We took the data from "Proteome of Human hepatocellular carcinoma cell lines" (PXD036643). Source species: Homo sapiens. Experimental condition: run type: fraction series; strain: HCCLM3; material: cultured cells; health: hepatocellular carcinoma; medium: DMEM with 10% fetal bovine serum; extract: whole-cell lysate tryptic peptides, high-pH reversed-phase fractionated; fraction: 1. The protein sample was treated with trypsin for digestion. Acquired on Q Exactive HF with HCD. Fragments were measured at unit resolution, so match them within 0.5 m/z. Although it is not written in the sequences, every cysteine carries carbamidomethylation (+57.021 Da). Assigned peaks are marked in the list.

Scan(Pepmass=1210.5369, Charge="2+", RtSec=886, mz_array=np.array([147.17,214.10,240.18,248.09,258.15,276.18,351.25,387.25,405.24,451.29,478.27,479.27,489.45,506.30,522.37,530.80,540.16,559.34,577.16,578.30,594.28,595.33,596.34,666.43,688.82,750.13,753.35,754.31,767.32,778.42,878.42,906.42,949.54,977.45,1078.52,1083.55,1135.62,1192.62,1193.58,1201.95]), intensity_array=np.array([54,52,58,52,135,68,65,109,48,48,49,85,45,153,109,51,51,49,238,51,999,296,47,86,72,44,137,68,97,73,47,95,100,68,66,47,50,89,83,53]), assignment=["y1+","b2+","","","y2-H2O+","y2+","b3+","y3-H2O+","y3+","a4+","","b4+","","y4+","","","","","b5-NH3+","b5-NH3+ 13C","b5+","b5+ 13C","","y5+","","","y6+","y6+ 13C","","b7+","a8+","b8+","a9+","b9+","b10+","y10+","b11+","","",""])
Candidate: RGHQDPSQATGTTGSSVSCTEEK - 99%
Monoisotopic mass: 2419.0670 Da
Error: -3.2 ppm
Bonds covered: 16 of 22
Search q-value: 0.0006
Peptide ends: one end was not made by the enzyme